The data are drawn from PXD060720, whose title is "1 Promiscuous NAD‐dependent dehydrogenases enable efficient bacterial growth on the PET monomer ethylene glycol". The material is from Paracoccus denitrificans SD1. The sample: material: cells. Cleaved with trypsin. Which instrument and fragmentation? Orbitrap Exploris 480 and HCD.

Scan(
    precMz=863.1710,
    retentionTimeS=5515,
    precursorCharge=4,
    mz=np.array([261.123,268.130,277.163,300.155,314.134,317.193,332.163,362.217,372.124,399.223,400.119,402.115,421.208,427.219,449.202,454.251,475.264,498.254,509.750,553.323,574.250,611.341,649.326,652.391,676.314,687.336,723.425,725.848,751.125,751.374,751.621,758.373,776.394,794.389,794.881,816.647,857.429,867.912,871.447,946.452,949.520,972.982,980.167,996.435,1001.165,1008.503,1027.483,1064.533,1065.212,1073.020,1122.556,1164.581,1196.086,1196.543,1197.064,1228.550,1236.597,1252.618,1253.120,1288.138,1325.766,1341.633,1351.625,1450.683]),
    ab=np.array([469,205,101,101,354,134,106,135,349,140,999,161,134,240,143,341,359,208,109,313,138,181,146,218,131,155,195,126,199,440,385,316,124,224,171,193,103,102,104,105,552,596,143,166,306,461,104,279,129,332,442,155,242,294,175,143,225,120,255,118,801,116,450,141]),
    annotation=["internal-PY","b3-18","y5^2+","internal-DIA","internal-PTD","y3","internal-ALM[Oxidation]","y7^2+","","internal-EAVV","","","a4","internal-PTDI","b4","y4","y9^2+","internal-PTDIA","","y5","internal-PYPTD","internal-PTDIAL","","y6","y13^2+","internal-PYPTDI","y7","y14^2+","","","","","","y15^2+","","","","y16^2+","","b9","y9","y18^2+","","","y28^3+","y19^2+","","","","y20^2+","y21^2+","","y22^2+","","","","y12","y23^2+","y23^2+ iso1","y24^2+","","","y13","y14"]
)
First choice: TSPYPTDIALM[Oxidation]VEAPIFHVN[Deamidated]GDDPEAVVHAAR, 0.99
Mods: oxidation on M11 and deamidation on N20 | Elemental formula: C153H233N39O50S | Error: -1.7 ppm | Matched intensity: 60% | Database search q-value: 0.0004 | Protein: 2-oxoglutarate dehydrogenase E1 component (Pden_0555, A1AZH3) | Organism: Paracoccus denitrificans | Residues whose order the peaks leave open: T1-Y4, P5-I8, P15-I16, G21-D23, P24-E25, A30-R32